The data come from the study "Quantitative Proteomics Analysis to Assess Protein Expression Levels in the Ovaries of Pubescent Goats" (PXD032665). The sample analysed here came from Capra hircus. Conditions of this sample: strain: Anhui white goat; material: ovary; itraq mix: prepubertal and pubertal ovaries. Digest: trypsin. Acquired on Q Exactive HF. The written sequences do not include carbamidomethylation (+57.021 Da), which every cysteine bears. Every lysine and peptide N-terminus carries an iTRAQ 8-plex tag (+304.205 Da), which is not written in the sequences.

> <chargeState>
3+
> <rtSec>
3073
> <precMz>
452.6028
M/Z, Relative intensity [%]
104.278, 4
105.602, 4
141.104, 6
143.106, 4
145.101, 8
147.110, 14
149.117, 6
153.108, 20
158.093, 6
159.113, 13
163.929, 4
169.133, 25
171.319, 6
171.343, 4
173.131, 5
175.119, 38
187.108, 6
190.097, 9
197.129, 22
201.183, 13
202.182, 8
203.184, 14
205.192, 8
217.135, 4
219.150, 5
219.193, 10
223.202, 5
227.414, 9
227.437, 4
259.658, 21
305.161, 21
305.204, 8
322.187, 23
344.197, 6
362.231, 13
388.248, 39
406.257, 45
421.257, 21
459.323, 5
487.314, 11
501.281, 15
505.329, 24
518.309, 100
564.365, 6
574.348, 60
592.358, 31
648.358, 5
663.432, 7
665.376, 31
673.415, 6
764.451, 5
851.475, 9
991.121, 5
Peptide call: TVSVFPVFR (confidence 99%)
Mods: only the fixed ones; Chemical formula: C58[13C]7H102N15[15N]O15; Theoretical neutral mass: 1354.7916 Da; Precursor error: -3.7 ppm; Backbone bonds with an ion: 8 of 8; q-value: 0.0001
Peak assignments:
  158.093 y1-NH3
  159.113 int(VS-CO)
  169.133 int(PV-CO)
  175.119 y1
  187.108 int(VS)
  197.129 int(PV)
  259.658 y4 2+
  305.161 y2-NH3
  322.187 y2
  344.197 int(VFP)
  406.257 b1
  421.257 y3
  487.314 b2-H2O
  501.281 y4-NH3
  505.329 b2
  518.309 y4
  564.365 a3
  574.348 b3-H2O
  592.358 b3
  665.376 y5
  673.415 b4-H2O
  764.451 y6
  851.475 y7